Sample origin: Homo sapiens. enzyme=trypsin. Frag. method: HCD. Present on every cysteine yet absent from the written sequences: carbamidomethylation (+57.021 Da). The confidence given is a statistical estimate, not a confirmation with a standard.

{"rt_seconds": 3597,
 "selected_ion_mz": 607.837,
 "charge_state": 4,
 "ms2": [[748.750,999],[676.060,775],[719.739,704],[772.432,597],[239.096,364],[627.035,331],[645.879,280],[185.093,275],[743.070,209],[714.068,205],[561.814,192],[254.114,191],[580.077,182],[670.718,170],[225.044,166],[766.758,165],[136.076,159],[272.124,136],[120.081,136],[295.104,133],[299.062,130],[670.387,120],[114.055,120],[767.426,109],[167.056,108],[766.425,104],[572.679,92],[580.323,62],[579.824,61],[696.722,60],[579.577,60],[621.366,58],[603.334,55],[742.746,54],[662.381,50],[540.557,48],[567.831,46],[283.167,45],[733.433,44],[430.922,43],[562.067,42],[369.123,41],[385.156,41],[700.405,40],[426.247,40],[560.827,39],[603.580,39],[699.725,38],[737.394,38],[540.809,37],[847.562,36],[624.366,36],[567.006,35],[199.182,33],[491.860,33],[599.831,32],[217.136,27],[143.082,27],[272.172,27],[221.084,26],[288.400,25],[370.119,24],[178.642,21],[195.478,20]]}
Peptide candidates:
- (ac)-AASMFYGRLVAVATLRNHRPR (very strong)
Monoisotopic mass: 2427.3070 Da
Share of listed intensity explained: 63%
Source protein: Succinate--CoA ligase [ADP-forming] subunit beta, mitochondrial (SUCLA2, Q9P2R7)
Species: Homo sapiens
Measured neutral mass: 2427.319 Da
Fragment matches: 114.055 = b1 | 120.081 = F immonium | 136.076 = Y immonium | 185.093 = b2 | 254.114 = b3-H2O | 272.124 = b3 | 272.172 = y2 | 283.167 = y4^2+ | 385.156 = b4-H2O | 430.922 = y11^3+ | 560.827 = y9^2+ | 561.814 = y19^4+ | 562.067 = y19^4+ M+1 | 572.679 = y15^3+ | 579.577 = y20^4+ | 579.824 = y20^4+ M+1 | 603.334 = prec-H2O^4+ | 603.580 = prec-NH3^4+ | 627.035 = y16^3+ | 645.879 = y11^2+ | 676.060 = y17^3+ | 719.739 = y18^3+ | 748.750 = y19^3+ | 772.432 = y20^3+